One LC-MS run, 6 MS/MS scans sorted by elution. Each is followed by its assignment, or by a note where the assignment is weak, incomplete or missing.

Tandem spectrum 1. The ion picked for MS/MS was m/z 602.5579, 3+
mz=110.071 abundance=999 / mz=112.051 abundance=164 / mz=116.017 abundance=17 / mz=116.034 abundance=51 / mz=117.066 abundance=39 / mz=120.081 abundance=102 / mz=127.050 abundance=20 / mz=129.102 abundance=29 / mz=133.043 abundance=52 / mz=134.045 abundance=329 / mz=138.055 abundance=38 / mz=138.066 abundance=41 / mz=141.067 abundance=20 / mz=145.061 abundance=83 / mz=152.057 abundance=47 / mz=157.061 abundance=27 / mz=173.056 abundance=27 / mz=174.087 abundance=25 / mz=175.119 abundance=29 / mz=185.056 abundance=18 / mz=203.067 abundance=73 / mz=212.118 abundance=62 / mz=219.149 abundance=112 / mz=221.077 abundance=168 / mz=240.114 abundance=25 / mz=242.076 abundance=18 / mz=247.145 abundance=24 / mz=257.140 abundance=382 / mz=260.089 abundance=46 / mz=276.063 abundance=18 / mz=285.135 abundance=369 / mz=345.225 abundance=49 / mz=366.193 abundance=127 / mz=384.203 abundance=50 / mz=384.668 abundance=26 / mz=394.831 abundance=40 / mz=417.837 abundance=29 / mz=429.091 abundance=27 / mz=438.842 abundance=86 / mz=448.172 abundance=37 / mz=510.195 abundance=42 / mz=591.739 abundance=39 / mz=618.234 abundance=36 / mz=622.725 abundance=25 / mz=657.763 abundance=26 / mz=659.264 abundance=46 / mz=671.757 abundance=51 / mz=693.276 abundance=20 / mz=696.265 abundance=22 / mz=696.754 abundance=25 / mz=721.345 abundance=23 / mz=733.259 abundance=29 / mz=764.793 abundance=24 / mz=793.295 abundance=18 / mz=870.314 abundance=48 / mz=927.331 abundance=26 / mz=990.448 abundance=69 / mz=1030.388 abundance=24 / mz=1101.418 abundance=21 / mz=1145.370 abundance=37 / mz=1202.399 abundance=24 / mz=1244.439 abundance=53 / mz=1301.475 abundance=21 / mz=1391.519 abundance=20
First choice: HFVC[Carbamidomethyl]DHDRDC[Carbamidomethyl]ADGSD, confident, 99%
What each peak is:
mz,ion
110.071,imm. H
116.034,y1-H2O
117.066,GS-CO internal
120.081,imm. F
127.050,GS-H2O internal
133.043,imm. C(cam)
134.045,y1
145.061,GS internal
173.056,DG internal
203.067,y2-H2O
219.149,FV-CO internal
221.077,y2
247.145,FV internal
257.140,a2
260.089,y3-H2O
276.063,C[Carbamidomethyl]D internal
285.135,b2
366.193,b3-H2O
384.203,b3
448.172,y8++
591.739,b9++
622.725,y11-H2O++
659.264,b5
671.757,b10++
764.793,b12++
793.295,b13++
1244.439,y11-H2O

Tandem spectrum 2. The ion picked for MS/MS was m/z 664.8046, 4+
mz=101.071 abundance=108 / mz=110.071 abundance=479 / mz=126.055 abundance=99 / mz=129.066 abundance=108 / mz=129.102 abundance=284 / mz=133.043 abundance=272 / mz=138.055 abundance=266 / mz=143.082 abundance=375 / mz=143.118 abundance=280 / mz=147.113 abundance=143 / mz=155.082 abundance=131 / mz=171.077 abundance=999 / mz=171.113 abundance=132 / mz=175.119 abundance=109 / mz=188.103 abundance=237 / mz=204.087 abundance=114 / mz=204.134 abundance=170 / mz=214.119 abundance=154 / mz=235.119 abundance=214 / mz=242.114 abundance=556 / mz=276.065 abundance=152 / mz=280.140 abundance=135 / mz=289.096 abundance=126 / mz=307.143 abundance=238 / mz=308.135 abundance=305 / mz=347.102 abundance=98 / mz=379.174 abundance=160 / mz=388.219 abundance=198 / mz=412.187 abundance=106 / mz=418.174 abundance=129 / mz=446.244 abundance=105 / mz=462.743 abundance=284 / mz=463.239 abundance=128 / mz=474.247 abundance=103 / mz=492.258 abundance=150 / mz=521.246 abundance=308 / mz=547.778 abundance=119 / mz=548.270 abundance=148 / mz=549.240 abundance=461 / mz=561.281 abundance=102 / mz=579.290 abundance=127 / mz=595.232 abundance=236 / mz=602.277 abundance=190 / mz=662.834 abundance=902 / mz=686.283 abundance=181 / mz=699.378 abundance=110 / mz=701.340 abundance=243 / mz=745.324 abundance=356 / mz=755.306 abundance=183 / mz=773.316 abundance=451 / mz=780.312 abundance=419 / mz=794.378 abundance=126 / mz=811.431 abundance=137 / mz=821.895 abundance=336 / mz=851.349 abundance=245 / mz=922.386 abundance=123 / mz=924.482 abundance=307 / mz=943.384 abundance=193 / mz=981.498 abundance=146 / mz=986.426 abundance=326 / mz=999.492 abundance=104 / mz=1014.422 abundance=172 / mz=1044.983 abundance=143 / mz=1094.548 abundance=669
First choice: GDRGENGSP[Oxidation]GAP[Oxidation]GAP[Oxidation]GHP[Oxidation]GP[Oxidation]P[Oxidation]GPVGPSGK, doubtful, 35%
What each peak is:
mz,ion
110.071,imm. H
129.102,y1-H2O
147.113,y1
204.134,y2
214.119,y5-H2O++
242.114,P[Oxidation]GA internal
308.135,P[Oxidation]GH internal
379.174,AP[Oxidation]GH internal
388.219,y4
462.743,y10++
547.778,y12++
548.270,y18+++
549.240,P[Oxidation]GAP[Oxidation]GH internal
686.283,b7
701.340,y15++
745.324,a8
755.306,b8-H2O
773.316,b8
811.431,y9
821.895,y18++
924.482,y10
943.384,b10
981.498,y11
986.426,a11
1014.422,b11
1094.548,y12

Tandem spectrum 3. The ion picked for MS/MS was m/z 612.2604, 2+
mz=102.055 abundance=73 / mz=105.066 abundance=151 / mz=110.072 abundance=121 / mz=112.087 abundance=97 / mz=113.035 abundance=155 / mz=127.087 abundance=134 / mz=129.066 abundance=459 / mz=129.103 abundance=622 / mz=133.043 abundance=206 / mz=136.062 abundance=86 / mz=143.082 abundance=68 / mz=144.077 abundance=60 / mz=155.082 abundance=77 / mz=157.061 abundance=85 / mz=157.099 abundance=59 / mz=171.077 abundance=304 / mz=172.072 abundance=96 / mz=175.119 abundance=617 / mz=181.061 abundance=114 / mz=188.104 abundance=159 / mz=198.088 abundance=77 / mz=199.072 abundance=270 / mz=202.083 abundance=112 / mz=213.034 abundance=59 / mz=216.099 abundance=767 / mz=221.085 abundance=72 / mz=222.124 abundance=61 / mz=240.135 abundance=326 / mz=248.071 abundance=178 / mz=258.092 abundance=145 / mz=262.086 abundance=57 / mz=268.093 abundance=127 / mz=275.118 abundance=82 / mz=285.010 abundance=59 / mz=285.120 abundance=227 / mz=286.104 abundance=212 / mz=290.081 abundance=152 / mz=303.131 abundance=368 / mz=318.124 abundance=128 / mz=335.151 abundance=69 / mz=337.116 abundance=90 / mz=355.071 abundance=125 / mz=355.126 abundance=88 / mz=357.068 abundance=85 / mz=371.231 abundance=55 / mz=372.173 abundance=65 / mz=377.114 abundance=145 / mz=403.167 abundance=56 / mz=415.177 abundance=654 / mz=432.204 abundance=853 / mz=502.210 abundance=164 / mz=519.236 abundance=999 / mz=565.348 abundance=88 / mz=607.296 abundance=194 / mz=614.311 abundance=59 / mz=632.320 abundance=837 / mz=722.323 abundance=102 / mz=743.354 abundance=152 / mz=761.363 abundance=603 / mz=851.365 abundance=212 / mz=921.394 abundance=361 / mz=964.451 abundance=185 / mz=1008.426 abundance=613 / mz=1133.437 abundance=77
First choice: TNSC[Carbamidomethyl]ELSPC[Carbamidomethyl]R, confident, 99%
What each peak is:
mz,ion
102.055,imm. E
112.087,imm. R-NH3
133.043,imm. C(cam)
175.119,y1
188.104,a2
198.088,b2-H2O
199.072,b2-NH3
202.083,NS internal
216.099,b2
248.071,SC[Carbamidomethyl] internal
258.092,PC[Carbamidomethyl] internal
262.086,C[Carbamidomethyl]E-CO internal
285.120,b3-H2O
286.104,b3-NH3
290.081,C[Carbamidomethyl]E internal
303.131,b3
318.124,y2-NH3
335.151,y2
377.114,SC[Carbamidomethyl]E internal
403.167,C[Carbamidomethyl]EL internal
415.177,y3-NH3
432.204,y3
502.210,y4-NH3
519.236,y4
614.311,y5-H2O
632.320,y5
743.354,y6-H2O
761.363,y6
921.394,y7
1008.426,y8

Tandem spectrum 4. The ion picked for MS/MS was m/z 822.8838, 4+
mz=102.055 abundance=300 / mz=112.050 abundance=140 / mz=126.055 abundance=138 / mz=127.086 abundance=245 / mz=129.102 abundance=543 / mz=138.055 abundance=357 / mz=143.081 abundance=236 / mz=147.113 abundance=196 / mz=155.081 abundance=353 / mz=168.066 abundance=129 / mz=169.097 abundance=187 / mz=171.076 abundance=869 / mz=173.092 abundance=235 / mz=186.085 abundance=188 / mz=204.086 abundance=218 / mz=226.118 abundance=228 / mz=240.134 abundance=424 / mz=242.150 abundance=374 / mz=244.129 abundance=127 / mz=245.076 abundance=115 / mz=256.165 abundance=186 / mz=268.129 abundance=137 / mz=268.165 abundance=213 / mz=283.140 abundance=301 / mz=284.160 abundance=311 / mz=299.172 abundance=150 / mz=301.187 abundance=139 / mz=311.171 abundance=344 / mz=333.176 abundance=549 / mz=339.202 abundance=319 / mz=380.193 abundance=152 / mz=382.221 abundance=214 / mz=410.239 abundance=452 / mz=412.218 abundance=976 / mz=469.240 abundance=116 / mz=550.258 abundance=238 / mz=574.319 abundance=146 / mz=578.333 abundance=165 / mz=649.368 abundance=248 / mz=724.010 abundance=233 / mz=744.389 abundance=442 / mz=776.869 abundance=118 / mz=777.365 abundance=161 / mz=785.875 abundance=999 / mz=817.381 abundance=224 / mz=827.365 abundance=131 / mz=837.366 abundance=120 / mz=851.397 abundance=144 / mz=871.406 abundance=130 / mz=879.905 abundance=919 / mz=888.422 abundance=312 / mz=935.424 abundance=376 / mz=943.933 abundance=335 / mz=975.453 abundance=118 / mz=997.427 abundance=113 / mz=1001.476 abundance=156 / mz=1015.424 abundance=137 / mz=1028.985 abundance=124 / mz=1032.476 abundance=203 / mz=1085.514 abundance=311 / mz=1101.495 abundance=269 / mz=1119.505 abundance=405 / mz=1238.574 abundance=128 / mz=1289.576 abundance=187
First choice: GPAGPP[Oxidation]GPP[Oxidation]GASGSP[Oxidation]GLQGMP[Oxidation]GERGGP[Oxidation]GSP[Oxidation]GP[Oxidation]KGEK, leaning, 75%
What each peak is:
mz,ion
102.055,imm. E
127.086,a2
129.102,y1-H2O
143.081,P[Oxidation]G-CO internal
147.113,y1
155.081,b2
169.097,PA internal
171.076,P[Oxidation]G internal
186.085,QG internal
226.118,b3
242.150,LQ internal
268.129,GPP[Oxidation] internal
283.140,b4
284.160,P[Oxidation]GL internal
299.172,GLQ internal
333.176,y3
380.193,b5
412.218,P[Oxidation]GLQ internal
469.240,P[Oxidation]GLQG internal
550.258,b7
574.319,y5
724.010,y22+++
744.389,y7
776.869,y16-H2O++
777.365,y16-NH3++
785.875,y16++
817.381,b10
851.397,y17++
871.406,y9-NH3
879.905,y18++
888.422,b11
935.424,y19-NH3++
943.933,y19++
975.453,b12
1028.985,y21++
1032.476,b13
1085.514,y22++
1101.495,b14-H2O
1119.505,b14
1289.576,b16

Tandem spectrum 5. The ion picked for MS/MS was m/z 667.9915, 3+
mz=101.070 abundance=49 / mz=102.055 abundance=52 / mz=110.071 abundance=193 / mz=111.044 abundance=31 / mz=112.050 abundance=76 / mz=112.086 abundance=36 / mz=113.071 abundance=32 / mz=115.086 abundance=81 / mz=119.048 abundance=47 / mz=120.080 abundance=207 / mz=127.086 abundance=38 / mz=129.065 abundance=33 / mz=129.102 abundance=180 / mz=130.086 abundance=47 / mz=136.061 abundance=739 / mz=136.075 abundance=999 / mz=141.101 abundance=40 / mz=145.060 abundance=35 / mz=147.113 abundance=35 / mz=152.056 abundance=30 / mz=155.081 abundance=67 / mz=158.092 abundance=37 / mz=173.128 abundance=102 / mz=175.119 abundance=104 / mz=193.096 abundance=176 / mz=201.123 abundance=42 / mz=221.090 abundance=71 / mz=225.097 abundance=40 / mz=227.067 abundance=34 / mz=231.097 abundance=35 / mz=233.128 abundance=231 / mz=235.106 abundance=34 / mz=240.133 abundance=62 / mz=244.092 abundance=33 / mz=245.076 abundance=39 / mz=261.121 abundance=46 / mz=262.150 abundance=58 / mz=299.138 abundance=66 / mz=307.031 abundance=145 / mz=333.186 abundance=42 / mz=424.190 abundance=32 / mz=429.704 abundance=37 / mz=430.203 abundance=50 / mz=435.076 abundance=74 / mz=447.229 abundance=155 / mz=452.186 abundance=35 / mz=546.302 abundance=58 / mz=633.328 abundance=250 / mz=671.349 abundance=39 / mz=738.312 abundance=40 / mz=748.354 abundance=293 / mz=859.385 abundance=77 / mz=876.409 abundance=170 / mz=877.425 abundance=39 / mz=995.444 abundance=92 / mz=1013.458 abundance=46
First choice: GSISAQHSSASLQDSVNASR, confident, 99%
What each peak is:
mz,ion
101.070,imm. Q
110.071,imm. H
112.086,imm. R-NH3
145.060,b2
158.092,y1-NH3
175.119,y1
240.133,b3-H2O
262.150,y2
333.186,y3
424.190,SAQH internal
429.704,y8-H2O++
430.203,y4-NH3
447.229,y4
546.302,y5
633.328,y6
748.354,y7
859.385,y8-NH3
876.409,y8
995.444,b11-H2O
1013.458,b11

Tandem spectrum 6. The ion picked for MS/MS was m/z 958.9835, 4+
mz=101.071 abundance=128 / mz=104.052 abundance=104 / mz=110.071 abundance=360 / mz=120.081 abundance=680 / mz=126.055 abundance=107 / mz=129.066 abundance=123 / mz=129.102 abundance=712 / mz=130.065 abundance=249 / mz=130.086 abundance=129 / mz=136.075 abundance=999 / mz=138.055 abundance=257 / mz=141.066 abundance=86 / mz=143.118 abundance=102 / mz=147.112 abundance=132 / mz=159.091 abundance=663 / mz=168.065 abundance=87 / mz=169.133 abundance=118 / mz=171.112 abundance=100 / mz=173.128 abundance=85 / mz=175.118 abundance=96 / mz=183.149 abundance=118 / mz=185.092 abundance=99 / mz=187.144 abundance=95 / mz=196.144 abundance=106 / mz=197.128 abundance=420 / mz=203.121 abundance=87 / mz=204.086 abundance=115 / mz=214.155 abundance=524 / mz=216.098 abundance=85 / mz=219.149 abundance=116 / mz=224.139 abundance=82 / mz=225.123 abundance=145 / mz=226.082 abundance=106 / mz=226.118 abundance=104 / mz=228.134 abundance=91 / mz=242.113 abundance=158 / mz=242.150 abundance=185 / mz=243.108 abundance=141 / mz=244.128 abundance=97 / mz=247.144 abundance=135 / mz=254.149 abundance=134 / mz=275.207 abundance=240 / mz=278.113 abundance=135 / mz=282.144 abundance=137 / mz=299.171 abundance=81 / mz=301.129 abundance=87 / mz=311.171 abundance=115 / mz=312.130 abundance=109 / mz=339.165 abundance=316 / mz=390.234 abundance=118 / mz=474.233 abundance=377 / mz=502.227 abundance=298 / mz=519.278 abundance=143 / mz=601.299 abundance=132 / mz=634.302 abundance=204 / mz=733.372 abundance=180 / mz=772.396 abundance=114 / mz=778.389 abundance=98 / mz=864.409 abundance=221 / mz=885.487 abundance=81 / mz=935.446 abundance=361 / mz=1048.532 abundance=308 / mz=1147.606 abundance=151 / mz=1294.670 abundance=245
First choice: QLGGYVATIGTKFC[Carbamidomethyl]ALNWENQSVFVLAMVDEDKK with an M+1 precursor, fairly confident, 90%
What each peak is:
mz,ion
101.071,a1
104.052,imm. M
120.081,imm. F
129.102,y1-H2O
130.086,y1-NH3
136.075,imm. Y
143.118,LG-CO internal
147.112,y1
159.091,imm. W
171.112,LG internal
214.155,a2
216.098,QS internal
219.149,VF-CO internal
224.139,b2-H2O
225.123,b2-NH3
228.134,LN internal
242.150,b2
243.108,NQ internal
244.128,DK internal
247.144,VF internal
275.207,y2
278.113,GGY internal
282.144,b3-NH3
299.171,b3
301.129,NW internal
339.165,b4-NH3
390.234,y3
502.227,b5-NH3
519.278,y4
601.299,b6-NH3
634.302,y5
733.372,y6
772.396,b8-H2O
864.409,y7
885.487,b9-H2O
935.446,y8
1048.532,y9
1147.606,y10
1294.670,y11

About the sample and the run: Derived from Mus musculus. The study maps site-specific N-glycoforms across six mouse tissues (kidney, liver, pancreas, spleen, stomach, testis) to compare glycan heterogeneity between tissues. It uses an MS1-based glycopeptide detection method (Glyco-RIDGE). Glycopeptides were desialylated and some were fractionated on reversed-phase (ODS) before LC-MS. Experimental condition: material: liver. The protease used was trypsin. Data acquired on LTQ Orbitrap Velos.